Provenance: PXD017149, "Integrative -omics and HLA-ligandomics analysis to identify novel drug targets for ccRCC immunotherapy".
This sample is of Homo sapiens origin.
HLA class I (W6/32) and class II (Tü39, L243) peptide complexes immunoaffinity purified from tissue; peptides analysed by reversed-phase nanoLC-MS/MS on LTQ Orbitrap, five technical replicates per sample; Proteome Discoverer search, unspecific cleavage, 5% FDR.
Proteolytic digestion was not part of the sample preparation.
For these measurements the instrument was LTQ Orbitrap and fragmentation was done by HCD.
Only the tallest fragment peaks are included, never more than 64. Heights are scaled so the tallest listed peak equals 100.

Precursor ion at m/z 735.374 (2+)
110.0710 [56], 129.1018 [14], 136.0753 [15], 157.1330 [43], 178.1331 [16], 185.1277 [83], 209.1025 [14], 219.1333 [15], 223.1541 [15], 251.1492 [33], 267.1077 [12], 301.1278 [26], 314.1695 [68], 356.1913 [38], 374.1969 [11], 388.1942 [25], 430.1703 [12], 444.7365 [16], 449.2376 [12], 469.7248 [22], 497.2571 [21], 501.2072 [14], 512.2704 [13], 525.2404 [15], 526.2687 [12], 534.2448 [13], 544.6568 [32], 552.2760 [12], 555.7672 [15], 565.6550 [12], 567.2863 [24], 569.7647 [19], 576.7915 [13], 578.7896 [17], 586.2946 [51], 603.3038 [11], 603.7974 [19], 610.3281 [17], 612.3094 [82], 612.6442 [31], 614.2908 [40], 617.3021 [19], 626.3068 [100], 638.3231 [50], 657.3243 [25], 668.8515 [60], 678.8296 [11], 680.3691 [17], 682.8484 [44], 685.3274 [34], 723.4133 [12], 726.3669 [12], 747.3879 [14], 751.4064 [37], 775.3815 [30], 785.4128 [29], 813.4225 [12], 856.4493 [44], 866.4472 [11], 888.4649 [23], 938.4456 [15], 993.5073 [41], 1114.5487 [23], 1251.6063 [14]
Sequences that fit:
#1 LAEYHAKATEHLS: 99%
PTMs: none
Calculated mass: 1468.7310 Da
Bonds covered: 10 of 12
Protein's organism: Homo sapiens
Ion assignments: 219.1333 = y2 +LS, 356.1913 = y3 +H, 657.3243 = y6 +ATE, 785.4128 = y7 +K, 856.4493 = y8 +A, 993.5073 = y9 +H, 497.2571 = y9²⁺, 578.7896 = y10²⁺ +Y, 678.8296 = y12²⁺ +AE, 185.1277 = b2 +LA, 314.1695 = b3 +E, 614.2908 = b5 +YH, 685.3274 = b6 +A, 813.4225 = b7 +K, 1114.5487 = b10 +ATE, 1251.6063 = b11 +H, 626.3068 = b11²⁺, 682.8484 = b12²⁺ +L, 866.4472 = b8-H2O, 617.3021 = b11-H2O²⁺, 157.1330 = a2, 586.2946 = a5, 726.3669 = prec-H2O²⁺, 209.1025 = int(HA), 223.1541 = int(HL-CO), 251.1492 = int(HL), 267.1077 = int(EH), 301.1278 = int(YH), 430.1703 = int(EYH), 501.2072 = int(AEYH), 110.0710 = immonium H, 136.0753 = immonium Y